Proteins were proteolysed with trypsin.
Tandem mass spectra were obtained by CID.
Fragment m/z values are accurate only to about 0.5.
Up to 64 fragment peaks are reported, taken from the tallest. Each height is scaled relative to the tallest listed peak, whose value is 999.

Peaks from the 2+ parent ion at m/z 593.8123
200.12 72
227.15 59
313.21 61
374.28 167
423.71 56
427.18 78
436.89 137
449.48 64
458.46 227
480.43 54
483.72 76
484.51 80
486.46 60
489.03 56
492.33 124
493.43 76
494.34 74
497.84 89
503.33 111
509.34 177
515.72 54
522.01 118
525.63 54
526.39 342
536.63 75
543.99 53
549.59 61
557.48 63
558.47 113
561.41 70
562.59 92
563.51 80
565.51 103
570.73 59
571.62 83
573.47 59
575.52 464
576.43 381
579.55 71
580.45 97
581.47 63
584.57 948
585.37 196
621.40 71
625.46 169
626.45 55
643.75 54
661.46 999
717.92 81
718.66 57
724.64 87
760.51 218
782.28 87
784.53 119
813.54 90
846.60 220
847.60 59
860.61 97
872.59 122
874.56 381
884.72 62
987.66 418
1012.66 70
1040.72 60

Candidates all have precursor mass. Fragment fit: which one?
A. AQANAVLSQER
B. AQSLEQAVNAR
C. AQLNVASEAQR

Candidate C. b and y ions matched in the spectrum: 6 for A, 5 for B and 15 for C.

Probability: 0.99
Explained peaks:
mz,ion
200.12,b2
313.21,b3
374.28,y3
503.33,y4
509.34,b5-NH3
526.39,b5
558.47,y10²⁺
573.47,y5-NH3
579.55,b6-H2O
580.45,b6-NH3
584.57,p-H2O²⁺
661.46,y6
760.51,y7
813.54,b8
874.56,y8
987.66,y9
1012.66,b10